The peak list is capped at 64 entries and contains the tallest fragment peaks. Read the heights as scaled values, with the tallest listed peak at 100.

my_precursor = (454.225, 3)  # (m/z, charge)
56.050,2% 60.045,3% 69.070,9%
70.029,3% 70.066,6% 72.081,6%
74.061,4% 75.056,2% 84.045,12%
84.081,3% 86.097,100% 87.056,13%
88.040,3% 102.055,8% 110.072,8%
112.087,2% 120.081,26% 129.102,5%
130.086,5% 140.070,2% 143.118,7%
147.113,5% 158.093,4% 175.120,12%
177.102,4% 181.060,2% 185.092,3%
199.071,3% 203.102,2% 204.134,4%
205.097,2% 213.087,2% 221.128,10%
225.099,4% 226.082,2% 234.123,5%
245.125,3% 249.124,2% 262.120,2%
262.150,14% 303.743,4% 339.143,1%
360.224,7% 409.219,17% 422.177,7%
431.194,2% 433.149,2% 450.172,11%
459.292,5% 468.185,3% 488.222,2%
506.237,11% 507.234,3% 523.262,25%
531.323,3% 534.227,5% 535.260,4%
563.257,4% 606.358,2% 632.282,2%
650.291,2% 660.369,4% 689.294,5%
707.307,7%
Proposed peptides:
- ENSHISGINFSR - very likely, 90%
Formula: C57H89N19O20 | Calculated mass: 1359.6531 Da | Explained intensity: 66% | Cleavages seen: 5 of 11 | Protein match: Glycosyltransferase involved in cell wall bisynthesis (WcaA) (R53137_KAKDMLNK_00483, A0ABN9YRE6) | Protein positions: 64-75 | Protein's organism: Fructobacillus tropaeoli | Order not fixed by the main ion series: E1-H4, I5-I8
Annotated peaks:
56.050,2%(unknown) 60.045,3%(S immonium) 69.070,9%(unknown)
70.029,3%(unknown) 70.066,6%(unknown) 72.081,6%(unknown)
74.061,4%(unknown) 75.056,2%(unknown) 84.045,12%(E-H2O immonium)
84.081,3%(unknown) 86.097,100%(L/I immonium) 87.056,13%(N immonium)
88.040,3%(unknown) 102.055,8%(a1+) 110.072,8%(H immonium)
112.087,2%(R-NH3 immonium) 120.081,26%(F immonium) 129.102,5%(unknown)
130.086,5%(unknown) 140.070,2%(unknown) 143.118,7%(unknown)
147.113,5%(unknown) 158.093,4%(y1-NH3+) 175.120,12%(y1+)
177.102,4%(unknown) 181.060,2%(unknown) 185.092,3%(unknown)
199.071,3%(unknown) 203.102,2%(unknown) 204.134,4%(unknown)
205.097,2%(unknown) 213.087,2%(unknown) 221.128,10%(unknown)
225.099,4%(int SH) 226.082,2%(b2-H2O+) 234.123,5%(int NF-CO)
245.125,3%(y2-NH3+) 249.124,2%(unknown) 262.120,2%(int NF)
262.150,14%(y2+) 303.743,4%(unknown) 339.143,1%(int NSH)
360.224,7%(unknown) 409.219,17%(y3+) 422.177,7%(unknown)
431.194,2%(unknown) 433.149,2%(unknown) 450.172,11%(b4-H2O+)
459.292,5%(unknown) 468.185,3%(b4+) 488.222,2%(unknown)
506.237,11%(y4-NH3+) 507.234,3%(unknown) 523.262,25%(y4+)
531.323,3%(unknown) 534.227,5%(unknown) 535.260,4%(unknown)
563.257,4%(b5-H2O+) 606.358,2%(unknown) 632.282,2%(unknown)
650.291,2%(b6-H2O+) 660.369,4%(unknown) 689.294,5%(unknown)
707.307,7%(b7-H2O+)

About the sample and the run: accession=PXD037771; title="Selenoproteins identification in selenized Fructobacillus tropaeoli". The biological source of the sample is Fructobacillus tropaeoli. Sample conditions: strain: CRL 2034; material: cell-free extract; medium: MRSf; time: 24 h growth; extract: size-exclusion chromatography selenium peak fraction, trypsin digest. Protease: trypsin. The mass spectrometer used was Q Exactive HF, with HCD as the fragmentation method.